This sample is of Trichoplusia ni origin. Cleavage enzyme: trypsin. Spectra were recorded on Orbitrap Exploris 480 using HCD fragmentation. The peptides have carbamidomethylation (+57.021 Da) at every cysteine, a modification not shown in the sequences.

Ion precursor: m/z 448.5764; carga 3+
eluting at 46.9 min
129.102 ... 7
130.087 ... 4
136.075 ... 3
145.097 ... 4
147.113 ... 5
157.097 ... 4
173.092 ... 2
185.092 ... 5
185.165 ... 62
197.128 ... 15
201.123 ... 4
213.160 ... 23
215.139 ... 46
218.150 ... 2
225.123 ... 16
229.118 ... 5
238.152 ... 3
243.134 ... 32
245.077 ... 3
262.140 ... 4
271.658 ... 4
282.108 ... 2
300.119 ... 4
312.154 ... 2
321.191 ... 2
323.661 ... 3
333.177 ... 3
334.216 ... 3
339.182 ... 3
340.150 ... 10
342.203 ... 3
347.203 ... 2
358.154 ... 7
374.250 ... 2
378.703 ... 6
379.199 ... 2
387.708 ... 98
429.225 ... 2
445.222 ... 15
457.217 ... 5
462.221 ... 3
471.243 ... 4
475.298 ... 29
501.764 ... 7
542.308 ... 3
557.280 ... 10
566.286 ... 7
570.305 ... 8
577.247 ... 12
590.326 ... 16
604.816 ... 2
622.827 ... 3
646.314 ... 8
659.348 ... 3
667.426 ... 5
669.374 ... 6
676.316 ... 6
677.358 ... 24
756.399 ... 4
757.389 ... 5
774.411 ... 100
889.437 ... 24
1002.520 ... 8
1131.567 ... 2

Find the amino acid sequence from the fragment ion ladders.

Neutral mass 1342.707 Da (precursor m/z 448.5764, 3+).

y ladder, starting at 19.018 for water plus a proton, read from the C-terminus:
y1 147.113: +128.095 = K
y2 218.150: +71.037 = A
y3 374.250: +156.100 = R
y4 475.298: +101.048 = T
y5 590.326: +115.028 = D
y6 677.358: +87.032 = S
y7 774.411: +97.053 = P
y8 889.437: +115.026 = D
y9 1002.520: +113.083 = L/I
y10 1131.567: +129.047 = E
Mass difference, last y ion to MH+: 212.15 = a gap that could be L/I + V

b-ion ladder, read starting at the N-terminus, from a single proton (1.007):
b2 213.160: +212.153 = a gap that could be L/I + V
b3 342.203: +129.043 = E

The steps fix <212.153>ELDPSDTRAK, where a mass stands for residues that they leave open. Each L may be isoleucine.

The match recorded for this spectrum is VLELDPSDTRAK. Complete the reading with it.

212.153 Da is VL, whose residues add up to 212.152.
Calculated mass 1342.709 Da; observed 1342.707 Da.

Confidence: very strong
Marked peaks: 147.11 (y1), 218.15 (y2), 374.25 (y3), 475.30 (y4), 238.15 (y4++), 590.33 (y5), 677.36 (y6), 339.18 (y6++), 774.41 (y7), 387.71 (y7++), 889.44 (y8), 445.22 (y8++), 1002.52 (y9), 501.76 (y9++), 1131.57 (y10), 566.29 (y10++), 622.83 (y11++), 213.16 (b2), 342.20 (b3), 129.10 (y1-H2O), 130.09 (y1-NH3), 201.12 (y2-NH3), 659.35 (y6-H2O), 756.40 (y7-H2O), 757.39 (y7-NH3), 378.70 (y7-H2O++), 379.20 (y7-NH3++), 557.28 (y10-H2O++), 185.17 (a2), 157.10 (internal-PS-CO), 185.09 (internal-PS), 215.14 (internal-LE-CO), 225.12 (internal-LE-H2O), 229.12 (internal-LD), 243.13 (internal-LE), 282.11 (internal-DPS-H2O), 300.12 (internal-DPS), 471.24 (internal-LELD)